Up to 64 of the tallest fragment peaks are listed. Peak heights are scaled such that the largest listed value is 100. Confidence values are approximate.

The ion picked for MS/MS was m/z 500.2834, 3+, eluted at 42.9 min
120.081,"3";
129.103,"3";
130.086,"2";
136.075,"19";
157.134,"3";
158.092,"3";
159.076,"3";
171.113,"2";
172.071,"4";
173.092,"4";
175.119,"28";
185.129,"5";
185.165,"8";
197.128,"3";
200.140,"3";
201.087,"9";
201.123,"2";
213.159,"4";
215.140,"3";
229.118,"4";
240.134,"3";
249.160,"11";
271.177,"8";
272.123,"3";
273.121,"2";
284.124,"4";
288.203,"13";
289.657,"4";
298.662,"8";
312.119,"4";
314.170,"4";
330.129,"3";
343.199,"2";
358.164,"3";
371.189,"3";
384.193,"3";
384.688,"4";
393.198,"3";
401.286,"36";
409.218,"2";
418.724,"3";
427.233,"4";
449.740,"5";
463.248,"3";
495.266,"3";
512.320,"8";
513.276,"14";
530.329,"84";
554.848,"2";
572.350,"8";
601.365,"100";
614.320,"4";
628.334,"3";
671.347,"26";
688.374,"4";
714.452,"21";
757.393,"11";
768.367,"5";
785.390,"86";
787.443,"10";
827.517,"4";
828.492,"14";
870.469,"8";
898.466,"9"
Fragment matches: y1 +R = 175.12 | y2 +I = 288.20 | y3 +L = 401.29 | y4 +E = 530.33 | y5 +A = 601.37 | y6 +L = 714.45 | y7 +N = 828.49 | b4 = 513.28 | b5 +T = 614.32 | b6 +G = 671.35 | b7 +N = 785.39 | b7²⁺ = 393.20 | b8 +L = 898.47 | b8²⁺ = 449.74 | y1-NH3 = 158.09 | y2-NH3 = 271.18 | y4-H2O = 512.32 | b4-H2O = 495.27 | b5-H2O²⁺ = 298.66 | b7-NH3 = 768.37 | b7-H2O²⁺ = 384.19 | b7-NH3²⁺ = 384.69 | a7 = 757.39 | internal-LA-CO = 157.13 | internal-TG = 159.08 | internal-GN = 172.07 | internal-AE-CO = 173.09 | internal-LA = 185.13 | internal-AE = 201.09 | internal-NTG = 273.12 | internal-LAE = 314.17
Shortlist:
1. ERLNTGNLAELIR, high
Modified residues: none; Elemental formula: C63H111N21O21; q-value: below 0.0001; Source protein: Transaldolase (tal, A0A9R0NVB3); Residues: 24-36; Neutral mass: 1497.828 Da

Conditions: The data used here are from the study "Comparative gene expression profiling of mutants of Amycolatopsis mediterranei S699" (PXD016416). Sample source (organism): Amycolatopsis mediterranei S699. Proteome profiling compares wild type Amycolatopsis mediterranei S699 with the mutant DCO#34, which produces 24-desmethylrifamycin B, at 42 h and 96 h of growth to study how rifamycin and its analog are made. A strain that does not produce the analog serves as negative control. Cells lysed in SDS/DTT buffer with heat-freeze cycles and bead beating, acetone/TCA precipitation, trypsin digestion (in-solution or in-gel), nanoLC C18 reversed-phase with data-dependent MS/MS on an Orbitrap. Protease: trypsin. Mass spectrometer: Q Exactive.